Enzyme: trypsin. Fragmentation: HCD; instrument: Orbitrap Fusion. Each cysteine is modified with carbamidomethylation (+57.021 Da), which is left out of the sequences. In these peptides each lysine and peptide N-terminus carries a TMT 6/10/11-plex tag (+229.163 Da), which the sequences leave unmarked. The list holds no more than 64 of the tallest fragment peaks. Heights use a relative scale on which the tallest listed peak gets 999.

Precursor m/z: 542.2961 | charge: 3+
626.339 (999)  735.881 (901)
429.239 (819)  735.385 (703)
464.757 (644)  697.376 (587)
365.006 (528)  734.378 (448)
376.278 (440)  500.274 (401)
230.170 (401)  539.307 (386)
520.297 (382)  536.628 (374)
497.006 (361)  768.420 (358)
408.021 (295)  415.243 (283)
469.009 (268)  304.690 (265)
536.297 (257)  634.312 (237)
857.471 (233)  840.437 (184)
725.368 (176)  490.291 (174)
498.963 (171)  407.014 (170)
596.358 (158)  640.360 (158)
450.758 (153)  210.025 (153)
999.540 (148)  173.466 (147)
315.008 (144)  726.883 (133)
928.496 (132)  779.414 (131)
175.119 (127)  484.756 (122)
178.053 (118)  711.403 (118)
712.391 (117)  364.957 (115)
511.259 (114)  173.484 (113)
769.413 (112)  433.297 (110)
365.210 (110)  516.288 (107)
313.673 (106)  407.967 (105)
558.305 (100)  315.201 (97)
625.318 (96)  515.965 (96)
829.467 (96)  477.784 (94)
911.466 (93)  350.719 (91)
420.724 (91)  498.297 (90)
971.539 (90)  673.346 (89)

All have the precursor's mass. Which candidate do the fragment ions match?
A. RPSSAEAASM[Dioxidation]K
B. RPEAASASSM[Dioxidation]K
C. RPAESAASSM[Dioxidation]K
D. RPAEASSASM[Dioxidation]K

A
How many b and y ions does each candidate match? 13 for A, 7 for B, 7 for C and 10 for D.

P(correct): 0.90
Labelled peaks:
- 230.170: whole tag
- 313.673: y3²⁺
- 376.278: y1
- 420.724: b6-NH3²⁺
- 429.239: b6²⁺
- 464.757: b7²⁺
- 484.756: y7²⁺
- 500.274: b8²⁺
- 536.297: prec-H2O³⁺
- 536.628: prec-NH3³⁺
- 539.307: y2
- 626.339: y3
- 640.360: b4-NH3
- 697.376: y4
- 711.403: b5-NH3
- 768.420: y5
- 840.437: b6-NH3
- 857.471: b6
- 911.466: b7-NH3
- 928.496: b7
- 999.540: b8